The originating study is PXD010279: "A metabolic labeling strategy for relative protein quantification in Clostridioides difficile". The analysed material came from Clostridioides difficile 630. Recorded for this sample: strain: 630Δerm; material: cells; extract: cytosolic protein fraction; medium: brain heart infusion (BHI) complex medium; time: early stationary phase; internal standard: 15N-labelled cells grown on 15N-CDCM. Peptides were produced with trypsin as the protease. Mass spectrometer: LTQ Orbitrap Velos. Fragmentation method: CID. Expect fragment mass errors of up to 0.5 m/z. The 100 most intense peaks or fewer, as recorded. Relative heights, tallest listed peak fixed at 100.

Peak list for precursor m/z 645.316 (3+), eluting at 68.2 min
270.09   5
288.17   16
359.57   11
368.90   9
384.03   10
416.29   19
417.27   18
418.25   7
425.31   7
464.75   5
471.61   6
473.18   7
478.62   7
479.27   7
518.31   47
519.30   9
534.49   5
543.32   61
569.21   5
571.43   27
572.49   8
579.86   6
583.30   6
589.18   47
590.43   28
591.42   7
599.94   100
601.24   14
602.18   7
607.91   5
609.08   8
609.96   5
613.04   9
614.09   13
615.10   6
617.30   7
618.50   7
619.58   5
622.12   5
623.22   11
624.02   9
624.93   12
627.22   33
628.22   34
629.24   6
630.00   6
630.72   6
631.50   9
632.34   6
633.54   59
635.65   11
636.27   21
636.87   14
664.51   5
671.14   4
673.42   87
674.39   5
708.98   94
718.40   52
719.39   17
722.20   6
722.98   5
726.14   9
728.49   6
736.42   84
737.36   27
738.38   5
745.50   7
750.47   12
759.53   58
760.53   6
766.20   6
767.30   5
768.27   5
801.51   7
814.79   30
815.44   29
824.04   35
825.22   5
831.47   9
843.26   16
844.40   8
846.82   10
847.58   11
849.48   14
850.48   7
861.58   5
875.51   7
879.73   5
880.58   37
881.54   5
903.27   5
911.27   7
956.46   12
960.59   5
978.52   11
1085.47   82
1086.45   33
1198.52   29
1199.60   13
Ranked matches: {"NPNM(ox)PTGDIEIFATELR": "99%"}
Modifications: oxidation on M4 | Intensity explained: 61% | Cleavages seen: 10 of 16 | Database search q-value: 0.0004 | From protein: Aspartate--tRNA ligase (aspS, Q183H4) | Organism: Clostridioides difficile | Precursor neutral mass: 1932.926 Da | Residues the ladder does not order: N1-M4, P5-D8
Fragment annotation: y2 288.17, y3 417.27, y4 518.31, y5 589.18, y6 736.42, y6^2+ 368.90, y7 849.48, y8 978.52, b4 473.18, b8 843.26, b9 956.46, b10 1085.47, b10^2+ 543.32, b11 1198.52, b11^2+ 599.94, b12^2+ 673.42, b13^2+ 708.98, b14^2+ 759.53, b15^2+ 824.04, b16^2+ 880.58, y5-18 571.43, y6-18 718.40, y7-18 831.47, b14-18^2+ 750.47, y3 13C 418.25, y4 13C 519.30, y5-18 13C 572.49, y6 13C 737.36, b8 13C 844.40, y7 13C 850.48, b10 13C 1086.45, b11 13C 1199.60